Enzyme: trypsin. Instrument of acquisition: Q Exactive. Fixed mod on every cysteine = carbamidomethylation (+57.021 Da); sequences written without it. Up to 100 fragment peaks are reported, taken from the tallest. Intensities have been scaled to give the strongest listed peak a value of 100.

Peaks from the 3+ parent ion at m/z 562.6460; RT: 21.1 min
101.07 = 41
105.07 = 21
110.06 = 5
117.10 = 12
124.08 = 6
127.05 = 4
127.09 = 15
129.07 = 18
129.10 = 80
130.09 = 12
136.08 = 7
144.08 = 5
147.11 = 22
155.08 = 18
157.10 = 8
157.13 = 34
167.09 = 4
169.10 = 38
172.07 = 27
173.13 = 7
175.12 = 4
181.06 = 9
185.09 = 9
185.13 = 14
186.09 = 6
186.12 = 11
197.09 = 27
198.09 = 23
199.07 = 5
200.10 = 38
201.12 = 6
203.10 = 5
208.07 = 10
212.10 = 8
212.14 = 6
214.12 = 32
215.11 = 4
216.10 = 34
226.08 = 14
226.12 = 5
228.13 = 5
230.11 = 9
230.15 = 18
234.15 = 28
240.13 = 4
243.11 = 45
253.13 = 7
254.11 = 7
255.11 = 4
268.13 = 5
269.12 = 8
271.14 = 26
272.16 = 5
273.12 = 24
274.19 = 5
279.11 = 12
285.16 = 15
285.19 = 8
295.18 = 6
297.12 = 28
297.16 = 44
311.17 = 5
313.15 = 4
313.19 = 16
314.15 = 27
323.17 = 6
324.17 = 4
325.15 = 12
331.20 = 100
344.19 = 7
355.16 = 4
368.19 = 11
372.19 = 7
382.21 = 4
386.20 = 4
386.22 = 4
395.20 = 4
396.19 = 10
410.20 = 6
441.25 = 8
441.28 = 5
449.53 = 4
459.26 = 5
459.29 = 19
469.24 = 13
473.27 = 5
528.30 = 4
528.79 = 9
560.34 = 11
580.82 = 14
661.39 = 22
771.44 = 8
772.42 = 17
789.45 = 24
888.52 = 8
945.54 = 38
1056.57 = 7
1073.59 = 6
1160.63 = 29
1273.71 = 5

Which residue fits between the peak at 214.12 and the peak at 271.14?
The difference is 57.02, which corresponds to glycine (G), residue mass 57.02.

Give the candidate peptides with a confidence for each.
{"VNGAAISQGVQTTKPSK": "high, 99%"}

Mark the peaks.
101.07 (immonium Q); 129.10 (y1-H2O); 130.09 (y1-NH3); 147.11 (y1); 157.10 (y3-H2O++); 186.12 (a2); 197.09 (b2-NH3); 200.10 (int(GAA)); 214.12 (b2); 230.15 (y4++); 234.15 (y2); 243.11 (int(NGA)); 253.13 (b3-H2O); 254.11 (b3-NH3); 255.11 (int(SQG-H2O)); 271.14 (b3); 272.16 (y5-NH3++); 273.12 (int(SQG)); 285.16 (int(QGV)); 313.19 (y3-H2O); 314.15 (int(NGAA)); 324.17 (b4-H2O); 325.15 (b4-NH3); 331.20 (y3); 372.19 (int(SQGV)); 386.20 (int(ISQG)); 386.22 (y7-H2O++); 395.20 (b5-H2O); 396.19 (b5-NH3); 441.28 (y4-H2O); 459.26 (int(QTTK)); 459.29 (y4); 473.27 (y9++); 528.30 (y10-H2O++); 528.79 (y10-NH3++); 560.34 (y5); 580.82 (y11++); 661.39 (y6); 771.44 (y7-H2O); 772.42 (y7-NH3); 789.45 (y7); 888.52 (y8); 945.54 (y9); 1056.57 (y10-NH3); 1073.59 (y10); 1160.63 (y11); 1273.71 (y12)

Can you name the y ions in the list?
y1, y2, y3, y4, y5, y6, y7, y8, y9, y10, y11 and y12.

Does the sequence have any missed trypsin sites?
No site was missed.